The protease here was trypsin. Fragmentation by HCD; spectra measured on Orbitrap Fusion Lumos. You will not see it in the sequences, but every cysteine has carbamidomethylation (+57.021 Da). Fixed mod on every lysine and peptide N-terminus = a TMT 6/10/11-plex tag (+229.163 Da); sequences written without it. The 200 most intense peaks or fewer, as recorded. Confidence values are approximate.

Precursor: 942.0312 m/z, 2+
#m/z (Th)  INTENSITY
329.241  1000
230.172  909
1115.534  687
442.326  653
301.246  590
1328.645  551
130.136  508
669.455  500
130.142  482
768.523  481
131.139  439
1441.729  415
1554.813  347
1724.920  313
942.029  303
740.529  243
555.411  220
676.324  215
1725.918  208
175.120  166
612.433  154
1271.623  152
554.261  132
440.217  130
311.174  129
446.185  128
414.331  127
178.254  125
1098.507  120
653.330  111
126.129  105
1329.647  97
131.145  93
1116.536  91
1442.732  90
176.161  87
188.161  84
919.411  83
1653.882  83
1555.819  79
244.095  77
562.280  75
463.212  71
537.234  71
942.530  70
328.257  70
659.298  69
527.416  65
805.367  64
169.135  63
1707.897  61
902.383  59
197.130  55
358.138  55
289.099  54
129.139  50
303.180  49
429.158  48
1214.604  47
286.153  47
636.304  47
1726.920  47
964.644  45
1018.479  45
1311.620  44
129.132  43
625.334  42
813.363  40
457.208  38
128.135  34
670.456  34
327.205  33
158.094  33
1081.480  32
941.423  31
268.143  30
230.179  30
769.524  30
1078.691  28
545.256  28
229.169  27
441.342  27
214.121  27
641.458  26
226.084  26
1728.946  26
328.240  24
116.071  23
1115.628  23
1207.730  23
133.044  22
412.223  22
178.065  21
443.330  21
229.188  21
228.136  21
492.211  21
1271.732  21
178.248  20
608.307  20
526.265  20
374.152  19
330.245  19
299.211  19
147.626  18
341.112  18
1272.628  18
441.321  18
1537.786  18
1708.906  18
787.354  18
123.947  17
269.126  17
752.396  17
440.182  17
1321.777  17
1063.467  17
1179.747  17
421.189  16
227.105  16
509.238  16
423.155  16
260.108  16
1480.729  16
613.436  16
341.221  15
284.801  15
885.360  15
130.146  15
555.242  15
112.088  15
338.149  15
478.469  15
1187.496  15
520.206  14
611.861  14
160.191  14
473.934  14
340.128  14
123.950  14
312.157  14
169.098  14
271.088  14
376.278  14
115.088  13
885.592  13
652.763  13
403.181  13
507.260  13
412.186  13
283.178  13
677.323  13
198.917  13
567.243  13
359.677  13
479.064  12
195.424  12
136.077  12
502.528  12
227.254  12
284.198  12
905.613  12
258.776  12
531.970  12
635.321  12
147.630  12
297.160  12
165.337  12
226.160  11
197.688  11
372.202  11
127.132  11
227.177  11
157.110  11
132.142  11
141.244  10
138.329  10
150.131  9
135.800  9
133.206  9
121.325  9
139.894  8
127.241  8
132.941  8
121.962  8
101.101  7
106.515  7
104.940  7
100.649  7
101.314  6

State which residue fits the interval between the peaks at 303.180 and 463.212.
The gap comes to 160.032. The residue that fits is cysteine (C) with carbamidomethylation, residue mass 160.031.

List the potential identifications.
VIIGGVPVNENVCQR (confidence 99%)

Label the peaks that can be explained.
112.088 (imm(R-NH3)) | 126.129 (tag reporter) | 127.132 (tag reporter) | 128.135 (tag reporter) | 129.132 (tag reporter) | 129.139 (tag reporter) | 130.136 (tag reporter) | 130.142 (tag reporter) | 130.146 (tag reporter) | 131.139 (tag reporter) | 131.145 (tag reporter) | 132.142 (tag reporter+i) | 133.044 (imm(C(cam))) | 157.110 (y1-H2O) | 158.094 (y1-NH3) | 169.135 (internal VP-CO) | 175.120 (y1) | 197.130 (internal VP) | 214.121 (internal VN) | 226.084 (internal NE-H2O) | 227.177 (internal II) | 228.136 (internal IGG) | 230.172 (tag ion) | 244.095 (internal NE) | 260.108 (internal VC) | 284.198 (internal IIG) | 286.153 (y2-NH3) | 289.099 (internal CQ) | 301.246 (a1) | 303.180 (y2) | 311.174 (internal PVN) | 327.205 (internal IGGV) | 329.241 (b1) | 330.245 (b1+i) | 340.128 (internal NEN-H2O) | 341.221 (internal IIGG) | 358.138 (internal NEN) | 374.152 (internal NVC) | 414.331 (a2) | 440.217 (internal PVNE) | 442.326 (b2) | 443.330 (b2+i) | 446.185 (y3-NH3) | 457.208 (internal VNEN) | 463.212 (y3) | 527.416 (a3) | 545.256 (y4-NH3) | 554.261 (internal PVNEN) | 555.411 (b3) | 562.280 (y4) | 612.433 (b4) | 613.436 (b4+i) | 641.458 (a5) | 653.330 (internal PVNENV) | 659.298 (y5-NH3) | 669.455 (b5) | 670.456 (b5+i) | 676.324 (y5) | 677.323 (y5+i) | 740.529 (a6) | 768.523 (b6) | 769.524 (b6+i) | 787.354 (y6-H2O) | 805.367 (y6) | 902.383 (y7-NH3) | 919.411 (y7) | 942.029 (precursor(2+)) | 942.530 (precursor(2+)+i) | 964.644 (b8) | 1018.479 (y8) | 1078.691 (b9) | 1098.507 (y9-NH3) | 1115.534 (y9) | 1116.536 (y9+i) | 1207.730 (b10) | 1214.604 (y10) | 1271.623 (y11) | 1272.628 (y11+i) | 1311.620 (y12-NH3) | 1321.777 (b11) | 1328.645 (y12) | 1329.647 (y12+i) | 1441.729 (y13) | 1442.732 (y13+i) | 1537.786 (y14-NH3) | 1554.813 (y14) | 1555.819 (y14+i)

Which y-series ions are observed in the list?
y1, y2, y3, y4, y5, y6, y7, y8, y9, y10, y11, y12, y13 and y14.

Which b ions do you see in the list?
b1, b2, b3, b4, b5, b6, b8, b9, b10 and b11.